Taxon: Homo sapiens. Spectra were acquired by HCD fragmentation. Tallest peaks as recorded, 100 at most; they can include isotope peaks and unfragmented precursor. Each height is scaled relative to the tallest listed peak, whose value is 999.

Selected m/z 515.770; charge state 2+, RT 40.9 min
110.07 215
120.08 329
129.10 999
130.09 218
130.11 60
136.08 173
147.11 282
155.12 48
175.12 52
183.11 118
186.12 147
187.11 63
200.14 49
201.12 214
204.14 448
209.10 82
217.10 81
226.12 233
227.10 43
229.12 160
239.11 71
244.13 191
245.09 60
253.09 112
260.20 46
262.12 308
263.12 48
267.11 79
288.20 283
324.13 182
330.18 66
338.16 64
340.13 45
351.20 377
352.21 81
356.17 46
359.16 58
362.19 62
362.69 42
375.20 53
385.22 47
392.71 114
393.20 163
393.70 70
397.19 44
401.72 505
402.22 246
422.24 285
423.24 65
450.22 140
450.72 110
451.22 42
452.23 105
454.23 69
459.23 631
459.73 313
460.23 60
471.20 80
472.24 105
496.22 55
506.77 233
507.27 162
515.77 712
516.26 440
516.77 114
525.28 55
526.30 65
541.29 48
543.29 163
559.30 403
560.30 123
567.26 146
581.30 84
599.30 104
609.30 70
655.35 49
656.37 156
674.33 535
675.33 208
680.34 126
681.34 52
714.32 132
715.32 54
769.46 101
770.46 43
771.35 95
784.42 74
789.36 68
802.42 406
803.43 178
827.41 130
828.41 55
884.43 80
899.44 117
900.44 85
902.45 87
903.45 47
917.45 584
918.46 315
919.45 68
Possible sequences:
- IDKDHAFGK [firm]
PTMs: none | Order taken from the database: none
Fragment ions: imm. H (110.07); imm. F (120.08); y1-H2O (129.10); y1-NH3 (130.09); y1-H2O M+1 (130.11); y1 (147.11); y2-H2O (186.12); y2-NH3 (187.11); a2 (201.12); y2 (204.14); internal HA (209.10); b2 (229.12); internal DK (244.13); internal DH (253.09); internal DHA (324.13); y3 (351.20); y3 M+1 (352.21); internal HAF (356.17); internal DKD (359.16); y7-H2O²⁺ (392.71); y7-NH3²⁺ (393.20); y7-NH3²⁺ M+1 (393.70); y7²⁺ (401.72); y7²⁺ M+1 (402.22); y4 (422.24); y4 M+1 (423.24); y8-H2O²⁺ (450.22); y8-H2O²⁺ M+1 (450.72); y8-H2O²⁺ M+2 (451.22); internal KDHA (452.23); b4-H2O (454.23); y8²⁺ (459.23); y8²⁺ M+1 (459.73); y8²⁺ M+2 (460.23); internal DHAF (471.20); b4 (472.24); internal DKDH (496.22); p-H2O²⁺ (506.77); p-H2O²⁺ M+1 (507.27); p²⁺ (515.77); y5 (559.30); y5 M+1 (560.30); a5 (581.30); b5 (609.30); y6 (674.33); y6 M+1 (675.33); b6 (680.34); b6 M+1 (681.34); y7-H2O (784.42); y7 (802.42); y7 M+1 (803.43); b7 (827.41); b7 M+1 (828.41); b8 (884.43); y8-H2O (899.44); y8-H2O M+1 (900.44); y8 (917.45); y8 M+1 (918.46); y8 M+2 (919.45)
Probably mixed in: FNILGTHTK, 2+, precursor 515.79. Ions: b2 (262.12); b3 (375.20); y3 (385.22); y5 (543.29); y6 (656.37); y7 (769.46)